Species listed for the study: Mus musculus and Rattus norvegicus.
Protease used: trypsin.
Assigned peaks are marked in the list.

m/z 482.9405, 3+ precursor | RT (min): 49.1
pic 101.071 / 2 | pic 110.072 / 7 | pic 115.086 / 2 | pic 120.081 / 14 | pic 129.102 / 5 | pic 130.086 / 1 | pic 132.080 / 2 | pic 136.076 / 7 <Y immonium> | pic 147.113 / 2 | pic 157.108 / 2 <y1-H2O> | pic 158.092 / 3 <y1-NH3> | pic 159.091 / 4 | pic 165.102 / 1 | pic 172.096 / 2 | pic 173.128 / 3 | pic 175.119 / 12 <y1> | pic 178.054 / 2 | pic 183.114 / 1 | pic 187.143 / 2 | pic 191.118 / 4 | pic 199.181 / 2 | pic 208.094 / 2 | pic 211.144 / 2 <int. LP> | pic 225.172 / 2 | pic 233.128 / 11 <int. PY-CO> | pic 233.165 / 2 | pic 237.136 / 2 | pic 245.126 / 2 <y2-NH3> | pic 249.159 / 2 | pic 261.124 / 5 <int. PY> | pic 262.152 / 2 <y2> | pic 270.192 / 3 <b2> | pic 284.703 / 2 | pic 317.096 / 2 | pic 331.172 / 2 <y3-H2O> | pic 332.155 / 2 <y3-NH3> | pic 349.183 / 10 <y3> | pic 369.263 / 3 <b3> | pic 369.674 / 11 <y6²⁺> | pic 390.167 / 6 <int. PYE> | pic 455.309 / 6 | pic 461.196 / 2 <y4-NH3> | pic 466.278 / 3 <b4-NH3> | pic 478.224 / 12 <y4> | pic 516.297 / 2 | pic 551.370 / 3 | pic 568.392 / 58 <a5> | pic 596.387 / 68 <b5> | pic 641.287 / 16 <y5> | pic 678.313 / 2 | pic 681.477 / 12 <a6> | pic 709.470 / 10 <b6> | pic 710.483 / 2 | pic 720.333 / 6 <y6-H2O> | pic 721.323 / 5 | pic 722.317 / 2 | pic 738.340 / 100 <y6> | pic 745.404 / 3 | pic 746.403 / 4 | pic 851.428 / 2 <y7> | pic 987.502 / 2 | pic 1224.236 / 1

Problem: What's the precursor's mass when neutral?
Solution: Neutral mass: 1445.800 Da; formula: (m/z − 1.00728) × 3.

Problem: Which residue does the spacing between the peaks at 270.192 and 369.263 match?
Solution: The step is 99.071; valine (V) has residue mass 99.068 and matches it.

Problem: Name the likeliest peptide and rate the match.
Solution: RLVNILPYESSR [high]